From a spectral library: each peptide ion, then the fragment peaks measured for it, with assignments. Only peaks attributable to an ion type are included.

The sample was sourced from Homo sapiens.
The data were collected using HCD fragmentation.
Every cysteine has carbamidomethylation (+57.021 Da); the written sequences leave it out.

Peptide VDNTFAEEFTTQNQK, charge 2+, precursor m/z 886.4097
	101.108 : 10 K immonium
	120.081 : 22 F immonium
	129.102 : 100 y1-H2O
	130.086 : 22 y1-NH3
	147.113 : 46 y1
	215.101 : 19 b2
	258.145 : 9 y2-NH3
	313.114 : 17 int(DNT-H2O)
	329.146 : 14 b3
	331.126 : 17 int(DNT)
	389.215 : 29 y3
	412.182 : 15 b4-H2O
	430.191 : 18 b4
	500.247 : 12 y4-NH3
	517.273 : 12 y4
	618.322 : 24 y5
	719.368 : 31 y6
	866.440 : 25 y7
	977.462 : 5 y8-H2O
	995.473 : 23 y8
	1124.519 : 32 y9
	1195.559 : 47 y10
	1342.638 : 16 y11
Confidence in the match: secure

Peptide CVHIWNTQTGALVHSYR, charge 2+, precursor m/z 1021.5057
	110.071 : 32 H immonium
	175.119 : 12 y1
	223.155 : 14 int(HI-CO)
	232.112 : 7 a2
	237.135 : 2 int(VH)
	251.150 : 13 int(HI)
	260.106 : 2 b2
	338.182 : 4 y2
	379.154 : 8 b3-H2O
	397.164 : 100 b3
	425.214 : 10 y3
	437.231 : 2 int(HIW)
	482.254 : 13 a4
	510.248 : 32 b4
	562.273 : 15 y4
	661.339 : 5 y5
	668.333 : 4 a5
	696.327 : 7 b5
	774.424 : 6 y6
	810.378 : 5 b6
	845.461 : 2 y7
	891.956 : 14 y15++
	902.485 : 9 y8
	911.422 : 2 b7
	1003.530 : 11 y9
	1012.998 : 12 prec-NH3++
	1131.589 : 10 y10
	1232.639 : 17 y11
	1329.651 : 5 y12-NH3
	1346.677 : 25 y12
	1515.734 : 9 y13-NH3
	1532.759 : 47 y13
	1645.848 : 12 y14
	1782.897 : 2 y15
Confidence in the match: secure